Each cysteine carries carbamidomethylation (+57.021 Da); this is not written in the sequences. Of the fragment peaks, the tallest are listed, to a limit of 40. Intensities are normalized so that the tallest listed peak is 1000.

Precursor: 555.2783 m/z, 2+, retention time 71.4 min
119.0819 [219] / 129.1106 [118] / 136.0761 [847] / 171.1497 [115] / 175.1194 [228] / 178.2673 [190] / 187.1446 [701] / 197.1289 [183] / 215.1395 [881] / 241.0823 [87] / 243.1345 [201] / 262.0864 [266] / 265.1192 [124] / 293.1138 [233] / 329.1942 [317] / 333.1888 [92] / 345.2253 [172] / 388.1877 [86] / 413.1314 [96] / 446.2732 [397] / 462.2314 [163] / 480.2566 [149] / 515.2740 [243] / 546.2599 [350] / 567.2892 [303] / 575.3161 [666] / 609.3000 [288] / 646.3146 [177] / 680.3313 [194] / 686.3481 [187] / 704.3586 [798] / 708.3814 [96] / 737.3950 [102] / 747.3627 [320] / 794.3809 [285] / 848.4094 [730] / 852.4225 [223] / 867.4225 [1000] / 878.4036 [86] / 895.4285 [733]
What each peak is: {"y1 +R": 175.1194, "y3 +GI": 345.2253, "y4 +T": 446.2732, "y5 +E": 575.3161, "y6 +E": 704.3586, "y7 +Y": 867.4225, "b2 +EL": 243.1345, "y6-H2O": 686.3481, "b3-H2O": 388.1877, "a2": 215.1395, "internal-YE-CO": 265.1192, "internal-YE": 293.1138, "immonium Y": 136.0761}
Proposed sequence: ELYEETGIR
Confidence: 99%
Mods: none
Chemical formula: C48H76N12O18
Mass error: +1.8 ppm
Share of listed intensity explained: 46%
Bonds covered: 6 of 8
From protein: RNA pyrophosphohydrolase (ialA, Q2K2W3)
Measured neutral mass: 1108.542 Da
Order not shown by the fragments: E1-L2, G7-I8
Probably mixed in: TCTTMWPGR [z=2] - b2 262.0864, y3 329.1942, y4 515.2740, y5 646.3146, y6 747.3627, y7 848.4094

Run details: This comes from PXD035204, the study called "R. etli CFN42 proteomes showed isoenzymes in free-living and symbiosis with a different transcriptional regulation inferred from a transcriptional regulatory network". The sample was prepared from Rhizobium etli CFN 42. Experimental condition: strain: CFN42; material: free-living cells; setting: free-living culture; time: 6 h growth; medium: minimal medium with ammonium chloride and succinate. Digestion enzyme: trypsin. The instrument in this experiment was LTQ; ions were fragmented by HCD.